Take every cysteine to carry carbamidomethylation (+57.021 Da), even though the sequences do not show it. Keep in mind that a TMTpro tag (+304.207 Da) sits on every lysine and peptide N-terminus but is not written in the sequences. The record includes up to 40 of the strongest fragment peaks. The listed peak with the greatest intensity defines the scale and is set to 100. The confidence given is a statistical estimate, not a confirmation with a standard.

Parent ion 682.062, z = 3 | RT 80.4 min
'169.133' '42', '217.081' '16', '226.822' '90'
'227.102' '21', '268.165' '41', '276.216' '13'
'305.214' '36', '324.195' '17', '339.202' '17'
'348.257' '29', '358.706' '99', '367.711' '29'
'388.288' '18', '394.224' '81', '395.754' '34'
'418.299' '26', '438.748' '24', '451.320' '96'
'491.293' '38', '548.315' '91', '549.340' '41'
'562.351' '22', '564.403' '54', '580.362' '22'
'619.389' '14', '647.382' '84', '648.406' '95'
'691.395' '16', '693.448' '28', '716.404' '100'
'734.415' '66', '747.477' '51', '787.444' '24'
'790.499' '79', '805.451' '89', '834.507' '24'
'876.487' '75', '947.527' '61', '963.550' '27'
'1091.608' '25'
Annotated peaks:
| m/z | ion |
|---|---|
| 451.320 | y1 |
| 564.403 | y2 |
| 693.448 | y3 |
| 790.499 | y4 |
| 395.754 | y4 2+ |
| 418.299 | b1 |
| 549.340 | b2 |
| 648.406 | b3 |
| 747.477 | b4 |
| 834.507 | b5 |
| 963.550 | b6 |
| 1091.608 | b7 |
| 305.214 | tag ion |
Ranking:
1) LMVVSEQYPQ(deam)LK: firm
Mods: deamidation on Q10 | Elemental formula: C81[13C]14H156N16[15N]4O26S | Matched intensity: 33% | Residues the ladder does not order: none

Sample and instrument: The peptides result from digestion with trypsin. Note that the instrument was Orbitrap Fusion Lumos.